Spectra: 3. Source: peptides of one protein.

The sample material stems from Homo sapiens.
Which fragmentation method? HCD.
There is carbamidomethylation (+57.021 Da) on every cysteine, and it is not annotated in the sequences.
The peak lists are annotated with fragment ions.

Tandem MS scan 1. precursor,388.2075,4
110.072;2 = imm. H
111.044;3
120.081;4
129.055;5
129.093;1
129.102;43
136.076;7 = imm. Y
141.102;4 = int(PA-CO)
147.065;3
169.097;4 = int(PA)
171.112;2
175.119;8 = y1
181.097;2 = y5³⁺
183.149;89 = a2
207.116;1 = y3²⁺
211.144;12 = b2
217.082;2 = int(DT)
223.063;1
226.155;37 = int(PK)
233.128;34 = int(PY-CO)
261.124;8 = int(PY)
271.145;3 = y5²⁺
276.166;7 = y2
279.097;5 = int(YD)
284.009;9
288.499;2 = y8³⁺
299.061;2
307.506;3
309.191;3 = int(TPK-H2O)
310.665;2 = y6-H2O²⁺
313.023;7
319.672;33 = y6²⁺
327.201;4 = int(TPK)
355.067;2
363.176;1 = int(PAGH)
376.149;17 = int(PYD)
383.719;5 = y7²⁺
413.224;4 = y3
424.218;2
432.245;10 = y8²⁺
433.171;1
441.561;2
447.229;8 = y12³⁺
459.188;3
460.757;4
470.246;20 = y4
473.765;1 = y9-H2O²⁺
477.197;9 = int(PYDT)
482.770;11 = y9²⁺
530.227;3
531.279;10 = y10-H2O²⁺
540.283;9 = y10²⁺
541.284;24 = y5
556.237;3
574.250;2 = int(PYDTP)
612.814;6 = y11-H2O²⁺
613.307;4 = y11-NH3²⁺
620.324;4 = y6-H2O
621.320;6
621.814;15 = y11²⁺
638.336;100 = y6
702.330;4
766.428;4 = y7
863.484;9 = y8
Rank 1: PIPYDTPKPAGHTR
Est. probability: 0.99
Next best: none

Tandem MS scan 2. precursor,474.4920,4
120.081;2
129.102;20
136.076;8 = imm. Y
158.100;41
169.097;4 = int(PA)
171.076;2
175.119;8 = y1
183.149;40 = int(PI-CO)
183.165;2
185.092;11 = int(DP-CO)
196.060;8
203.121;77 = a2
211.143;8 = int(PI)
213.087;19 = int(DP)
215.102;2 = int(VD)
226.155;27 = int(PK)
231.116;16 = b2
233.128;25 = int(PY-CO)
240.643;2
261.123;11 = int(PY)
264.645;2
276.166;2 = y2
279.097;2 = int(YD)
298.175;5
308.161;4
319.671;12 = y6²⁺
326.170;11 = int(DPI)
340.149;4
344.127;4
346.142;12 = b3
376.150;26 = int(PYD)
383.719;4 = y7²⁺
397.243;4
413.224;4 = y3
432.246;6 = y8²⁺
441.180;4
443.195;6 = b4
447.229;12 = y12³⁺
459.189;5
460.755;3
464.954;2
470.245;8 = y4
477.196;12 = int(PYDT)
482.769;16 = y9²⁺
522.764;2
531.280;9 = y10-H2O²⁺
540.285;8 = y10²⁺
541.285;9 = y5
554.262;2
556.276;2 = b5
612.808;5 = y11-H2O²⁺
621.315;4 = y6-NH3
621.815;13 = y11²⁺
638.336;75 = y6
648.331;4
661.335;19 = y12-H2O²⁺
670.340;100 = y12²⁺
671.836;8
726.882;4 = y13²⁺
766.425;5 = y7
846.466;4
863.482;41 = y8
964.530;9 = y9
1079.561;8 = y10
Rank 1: MVDPIPYDTPKPAGHTR
Est. probability: 0.99
Next best: none

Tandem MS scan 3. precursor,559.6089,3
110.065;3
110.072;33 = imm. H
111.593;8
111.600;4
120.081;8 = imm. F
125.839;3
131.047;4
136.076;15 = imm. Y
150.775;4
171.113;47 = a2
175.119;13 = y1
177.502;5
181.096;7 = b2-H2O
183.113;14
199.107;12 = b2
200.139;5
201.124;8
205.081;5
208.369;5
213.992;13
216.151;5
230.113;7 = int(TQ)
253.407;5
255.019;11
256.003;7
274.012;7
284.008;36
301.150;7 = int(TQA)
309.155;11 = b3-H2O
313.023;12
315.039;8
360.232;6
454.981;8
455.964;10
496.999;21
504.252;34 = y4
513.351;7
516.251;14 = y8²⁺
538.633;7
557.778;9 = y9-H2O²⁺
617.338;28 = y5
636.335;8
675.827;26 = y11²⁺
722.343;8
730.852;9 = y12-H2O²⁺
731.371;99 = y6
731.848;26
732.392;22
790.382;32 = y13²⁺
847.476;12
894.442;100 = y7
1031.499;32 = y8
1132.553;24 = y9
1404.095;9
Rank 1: PTQAFTHYNINQSR
Est. probability: 0.99
Next best: none

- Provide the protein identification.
  Metallophosphoesterase MPPED2 (MPPED2, Q15777).

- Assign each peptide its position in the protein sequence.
  PTQAFTHYNINQSR (22-35), MVDPIPYDTPKPAGHTR (43-59), PIPYDTPKPAGHTR (46-59).

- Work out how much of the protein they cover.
  31 of 294 residues covered (11%).